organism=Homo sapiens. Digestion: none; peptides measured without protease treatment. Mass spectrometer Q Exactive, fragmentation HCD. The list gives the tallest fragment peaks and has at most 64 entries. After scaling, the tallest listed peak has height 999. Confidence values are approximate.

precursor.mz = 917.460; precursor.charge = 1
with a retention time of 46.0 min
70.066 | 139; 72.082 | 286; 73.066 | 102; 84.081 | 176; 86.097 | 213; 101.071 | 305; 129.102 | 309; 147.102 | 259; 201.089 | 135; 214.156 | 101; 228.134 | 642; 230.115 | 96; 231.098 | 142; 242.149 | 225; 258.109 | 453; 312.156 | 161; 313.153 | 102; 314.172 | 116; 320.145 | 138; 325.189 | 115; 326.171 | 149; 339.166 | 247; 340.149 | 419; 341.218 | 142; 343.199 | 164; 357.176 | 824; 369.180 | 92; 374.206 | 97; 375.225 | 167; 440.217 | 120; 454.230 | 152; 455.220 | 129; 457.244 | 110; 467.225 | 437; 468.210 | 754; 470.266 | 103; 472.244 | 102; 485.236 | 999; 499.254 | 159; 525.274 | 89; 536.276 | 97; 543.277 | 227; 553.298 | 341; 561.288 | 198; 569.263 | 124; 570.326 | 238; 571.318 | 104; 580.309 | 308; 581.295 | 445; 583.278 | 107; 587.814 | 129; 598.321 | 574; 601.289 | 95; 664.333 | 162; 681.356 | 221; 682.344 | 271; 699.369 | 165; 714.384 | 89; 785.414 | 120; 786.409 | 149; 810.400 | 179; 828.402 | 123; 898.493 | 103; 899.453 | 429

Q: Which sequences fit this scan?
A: QEVQITEA
Probability correct: 99%
Close rivals: nothing close

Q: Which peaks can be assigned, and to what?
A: 72.082 [imm V], 86.097 [imm L/I], 101.071 [a1], 201.089 [y2-H2O], 214.156 [internal QI-CO], 228.134 [internal VQ], 230.115 [a2], 231.098 [internal TE], 242.149 [internal QI], 258.109 [b2], 320.145 [y3], 325.189 [internal QIT-H2O], 341.218 [internal VQI], 343.199 [internal QIT], 357.176 [b3], 457.244 [a4], 467.225 [b4-H2O], 468.210 [b4-NH3], 472.244 [internal QITE], 485.236 [b4], 543.277 [y5-H2O], 561.288 [y5], 570.326 [a5], 580.309 [b5-H2O], 581.295 [b5-NH3], 598.321 [b5], 681.356 [b6-H2O], 682.344 [b6-NH3], 699.369 [b6], 810.400 [b7-H2O], 899.453 [precursor-H2O]

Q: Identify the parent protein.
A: Ribonucleoside-diphosphate reductase subunit M2 (RRM2, P31350), residues 151 to 158.